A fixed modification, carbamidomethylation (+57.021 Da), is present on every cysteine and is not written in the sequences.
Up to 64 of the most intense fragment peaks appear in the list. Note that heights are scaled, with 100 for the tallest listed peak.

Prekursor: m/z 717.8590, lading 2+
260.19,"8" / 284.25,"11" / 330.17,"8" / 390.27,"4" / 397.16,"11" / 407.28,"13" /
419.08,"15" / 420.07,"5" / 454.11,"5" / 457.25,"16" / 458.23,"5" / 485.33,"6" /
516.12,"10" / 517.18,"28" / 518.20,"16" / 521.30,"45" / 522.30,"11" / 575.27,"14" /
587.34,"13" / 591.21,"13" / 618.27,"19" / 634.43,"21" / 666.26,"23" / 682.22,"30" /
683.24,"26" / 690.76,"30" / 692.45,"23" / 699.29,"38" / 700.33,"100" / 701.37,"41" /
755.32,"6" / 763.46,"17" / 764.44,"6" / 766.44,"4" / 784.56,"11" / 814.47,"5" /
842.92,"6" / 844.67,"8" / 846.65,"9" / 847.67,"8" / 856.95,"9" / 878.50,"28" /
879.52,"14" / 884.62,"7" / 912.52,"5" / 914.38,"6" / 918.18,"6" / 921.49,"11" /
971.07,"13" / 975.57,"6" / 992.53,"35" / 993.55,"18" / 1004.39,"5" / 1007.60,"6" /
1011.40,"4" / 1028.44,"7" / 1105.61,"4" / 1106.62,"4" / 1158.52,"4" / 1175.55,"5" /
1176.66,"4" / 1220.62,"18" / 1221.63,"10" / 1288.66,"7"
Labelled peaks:
m/z 260.19: y2+ +LK
m/z 407.28: y3+ +F
m/z 521.30: y4+ +N
m/z 634.43: y5+ +I
m/z 763.46: y6+ +E
m/z 878.50: y7+ +D
m/z 992.53: y8+ +N
m/z 1105.61: y9+ +L
m/z 1220.62: y10+ +S[Formyl]
m/z 330.17: b3+ +VDS[Formyl]
m/z 914.38: b8+
m/z 1028.44: b9+ +N
m/z 1175.55: b10+ +F
m/z 1288.66: b11+ +L
m/z 390.27: y3-NH3+
m/z 975.57: y8-NH3+
m/z 1011.40: b9-NH3+
m/z 1158.52: b10-NH3+
m/z 522.30: y4+ M+1
m/z 764.44: y6+ M+1
m/z 879.52: y7+ M+1
m/z 993.55: y8+ M+1
m/z 1176.66: b10+ M+1
m/z 1221.63: y10+ M+1
Best candidate: VDS[Formyl]LNDEINFLK
Assignment confidence: 0.75
Also possible: [Formyl]-VDSLNDEINFLK (confidence 0.15)

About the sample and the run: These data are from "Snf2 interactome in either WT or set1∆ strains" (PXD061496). The sample was obtained from Saccharomyces cerevisiae. Sample details: material: Snf2-GFP affinity purification; extract: GFP nanobody pull-down, in-gel trypsin digest. Proteins were digested with trypsin. Acquisition was done on Orbitrap Fusion. Fragments were measured at unit resolution, so match them within 0.5 m/z.